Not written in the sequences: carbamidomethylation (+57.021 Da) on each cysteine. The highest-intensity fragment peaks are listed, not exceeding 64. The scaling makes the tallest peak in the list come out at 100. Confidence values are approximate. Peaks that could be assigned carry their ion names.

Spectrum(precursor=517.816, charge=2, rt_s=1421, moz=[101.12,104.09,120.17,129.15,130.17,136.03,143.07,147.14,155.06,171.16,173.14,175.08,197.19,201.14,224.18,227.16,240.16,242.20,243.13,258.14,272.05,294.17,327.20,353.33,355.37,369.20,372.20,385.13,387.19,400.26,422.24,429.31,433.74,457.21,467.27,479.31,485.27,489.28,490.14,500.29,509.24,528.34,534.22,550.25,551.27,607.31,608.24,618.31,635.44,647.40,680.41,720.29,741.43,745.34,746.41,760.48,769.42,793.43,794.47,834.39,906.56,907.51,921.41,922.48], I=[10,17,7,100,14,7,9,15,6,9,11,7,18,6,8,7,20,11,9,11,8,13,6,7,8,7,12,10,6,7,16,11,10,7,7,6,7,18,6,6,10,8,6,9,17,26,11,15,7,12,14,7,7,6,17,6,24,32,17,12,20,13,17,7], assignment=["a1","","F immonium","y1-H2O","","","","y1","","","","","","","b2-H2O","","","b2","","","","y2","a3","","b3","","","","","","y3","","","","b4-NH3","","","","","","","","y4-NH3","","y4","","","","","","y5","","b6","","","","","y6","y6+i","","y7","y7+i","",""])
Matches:
1) KLLEEKFK - confident, 99%
Modified residues: none
Molecular formula: C49H83N11O13
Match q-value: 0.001
Source protein: 60S ribosomal protein L27 (CHLRE_17g701650v5, A8IQC1)
Organism: Chlamydomonas reinhardtii
Residues whose order the peaks leave open: none

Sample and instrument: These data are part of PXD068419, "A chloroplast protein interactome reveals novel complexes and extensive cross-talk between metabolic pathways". The sample originates from Chlamydomonas reinhardtii. For digestion, trypsin was used. The instrument in this experiment was Orbitrap Fusion Lumos. Fragment m/z values are accurate only to about 0.5.